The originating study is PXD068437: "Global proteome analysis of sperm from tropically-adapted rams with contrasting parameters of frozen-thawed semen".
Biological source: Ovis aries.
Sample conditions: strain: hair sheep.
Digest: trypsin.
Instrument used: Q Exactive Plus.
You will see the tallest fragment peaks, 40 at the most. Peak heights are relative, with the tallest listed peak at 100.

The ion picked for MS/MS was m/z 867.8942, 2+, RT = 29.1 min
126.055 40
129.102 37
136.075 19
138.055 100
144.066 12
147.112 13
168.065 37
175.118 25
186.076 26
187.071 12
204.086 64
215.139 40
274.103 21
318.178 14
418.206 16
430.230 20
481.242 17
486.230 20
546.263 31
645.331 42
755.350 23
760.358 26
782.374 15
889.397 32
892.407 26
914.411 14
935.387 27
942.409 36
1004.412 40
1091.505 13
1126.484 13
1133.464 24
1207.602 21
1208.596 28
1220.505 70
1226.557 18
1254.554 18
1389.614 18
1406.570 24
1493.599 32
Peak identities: 147.112 (y1); 318.178 (y3); 481.242 (y4); 486.230 (b4); 782.374 (b8); 942.409 (b9); 1126.484 (b11); 1254.554 (b12); 129.102 (y1-18); 914.411 (a9); 1226.557 (a12); 136.075 (imm Y)
Proposed peptide: [Acetyl]-AESRPGAAC[Carbamidomethyl]PSQYGNK - good, 90%
Mods: acetylation on the N-terminus and carbamidomethylation on C9; Monoisotopic mass: 1733.7791 Da; Precursor mass error: -3.0 ppm; Share of listed intensity explained: 21%; Bond coverage: 7 of 15; Order not shown by the fragments: A1-R4, P5-A8, P10-S11, G14-N15